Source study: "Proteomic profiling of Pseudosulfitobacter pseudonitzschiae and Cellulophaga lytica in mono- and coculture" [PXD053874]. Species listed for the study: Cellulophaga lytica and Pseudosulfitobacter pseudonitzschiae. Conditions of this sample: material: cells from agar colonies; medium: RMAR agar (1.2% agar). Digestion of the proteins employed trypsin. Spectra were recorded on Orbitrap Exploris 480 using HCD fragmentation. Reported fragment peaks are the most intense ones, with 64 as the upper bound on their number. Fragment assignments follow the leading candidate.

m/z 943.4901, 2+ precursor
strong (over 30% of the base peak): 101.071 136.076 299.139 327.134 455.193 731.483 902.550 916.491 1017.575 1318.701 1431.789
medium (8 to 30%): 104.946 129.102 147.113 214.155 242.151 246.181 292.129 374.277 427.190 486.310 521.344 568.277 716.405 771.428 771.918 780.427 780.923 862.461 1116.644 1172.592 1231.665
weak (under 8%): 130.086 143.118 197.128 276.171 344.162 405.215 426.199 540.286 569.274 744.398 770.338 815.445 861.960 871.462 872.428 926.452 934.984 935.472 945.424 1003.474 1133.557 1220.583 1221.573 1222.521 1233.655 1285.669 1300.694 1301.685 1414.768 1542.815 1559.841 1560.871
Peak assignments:
y12	1318.701
b3	455.193
a2	299.139
Q immonium	101.071
b2	327.134
y13	1431.789
Y immonium	136.076
y6	731.483
y9	1017.575
y8	902.550
y11	1231.665
y14-NH3++	771.918
y10	1116.644
internal YQ	292.129
y4	521.344
y3	374.277
y14++ M+1	780.923
internal QI-CO	214.155
y1-H2O	129.102
y14++	780.427
b4	568.277
y14-H2O++	771.428
y1	147.113
y2	246.181
internal QI	242.151
internal PLFK	486.310
y15++ M+1	862.461
y14-NH3	1542.815
y14	1559.841
parent-NH3++	934.984
y12-NH3	1301.685
y15++	861.960
a4	540.286
internal YQI	405.215
internal FK	276.171
b6	770.338
y13-NH3	1414.768
y12-H2O	1300.694
y1-NH3	130.086
Putative peptide: YYQISN(+0.98)VDGNPLFKVK (confidence 99%)
Precursor error: +1.8 ppm; Explained intensity: 82%; Bonds covered: 13 of 15; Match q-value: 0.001; Organism: Cellulophaga lytica; Neutral mass: 1884.966 Da